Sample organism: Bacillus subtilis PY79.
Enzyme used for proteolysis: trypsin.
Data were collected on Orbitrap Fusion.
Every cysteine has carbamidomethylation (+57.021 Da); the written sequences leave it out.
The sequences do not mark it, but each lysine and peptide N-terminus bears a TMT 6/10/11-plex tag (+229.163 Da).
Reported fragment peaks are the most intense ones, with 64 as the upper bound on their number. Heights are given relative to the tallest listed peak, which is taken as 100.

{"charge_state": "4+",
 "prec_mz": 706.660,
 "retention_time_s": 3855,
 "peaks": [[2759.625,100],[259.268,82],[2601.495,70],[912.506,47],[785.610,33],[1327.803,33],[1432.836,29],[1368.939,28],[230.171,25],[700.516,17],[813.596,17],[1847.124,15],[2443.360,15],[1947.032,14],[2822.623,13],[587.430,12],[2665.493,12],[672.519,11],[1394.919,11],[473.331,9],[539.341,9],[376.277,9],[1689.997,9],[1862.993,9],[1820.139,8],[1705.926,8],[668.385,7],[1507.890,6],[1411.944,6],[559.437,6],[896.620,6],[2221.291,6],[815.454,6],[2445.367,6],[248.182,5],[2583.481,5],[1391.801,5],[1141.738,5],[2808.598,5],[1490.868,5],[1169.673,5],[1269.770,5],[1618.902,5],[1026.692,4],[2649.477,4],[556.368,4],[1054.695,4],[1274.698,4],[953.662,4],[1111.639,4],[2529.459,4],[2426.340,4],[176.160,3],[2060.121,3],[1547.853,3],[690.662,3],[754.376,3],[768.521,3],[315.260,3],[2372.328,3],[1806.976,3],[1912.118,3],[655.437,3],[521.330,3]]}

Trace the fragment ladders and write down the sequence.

For the precursor at m/z 706.660 in charge state 4+, the neutral mass is 2822.611 Da.

y series, read from the C-terminus, starting from water plus a proton (19.018):
y1 376.277: +357.259 = K(+229.16)
y2 539.341: +163.064 = Y
y3 668.385: +129.044 = E
y4 815.454: +147.069 = F
y5 912.506: +97.052 = P
y6 1269.770: +357.264 = K(+229.16)
y7 1432.836: +163.066 = Y
y8 1547.853: +115.017 = D
y9 1618.902: +71.049 = A
y10 1705.926: +87.024 = S
y11 1806.976: +101.050 = T
From the last y ion up to MH+: 1016.64 = an unassigned stretch

Here is the b series, read from the N-terminus and starting from a proton (1.007):
b1 587.430: +586.423 = K(+229.16) with the terminal +229.16
b2 700.516: +113.086 = L/I
b3 813.596: +113.080 = L/I
b ion 1391.801: +578.205 = an unassigned stretch
b ion 1912.118: +520.317 = perhaps K(+229.16) + Y (order unknown)

Joining the ladders at b 813.596 and y 1806.976: 204.05 = perhaps G + M(+15.99) (order unknown)

What the steps support is KLL<204.05>TSADYKPFEYK; they leave the rest open. L stands for leucine or isoleucine, which have the same mass.

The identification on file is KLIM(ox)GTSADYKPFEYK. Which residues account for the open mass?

204.05: M(ox)G, 204.057 by calculation
Whole peptide: calculated 2822.606 Da, measured 2822.611.

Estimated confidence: secure
Fragment assignments:
230.171 → whole tag
376.277 → y1
521.330 → y2-18
539.341 → y2
559.437 → a1
587.430 → b1
668.385 → y3
672.519 → a2
690.662 → precursor-64^4+
700.516 → b2
785.610 → a3
813.596 → b3
815.454 → y4
912.506 → y5
953.662 → b5-64
1141.738 → b7-64
1269.770 → y6
1327.803 → b9-64
1391.801 → b9
1432.836 → y7
1490.868 → b10-64
1547.853 → y8
1618.902 → y9
1705.926 → y10
1806.976 → y11
1912.118 → b11
1947.032 → y13-64
2060.121 → y14-64
2221.291 → b14-64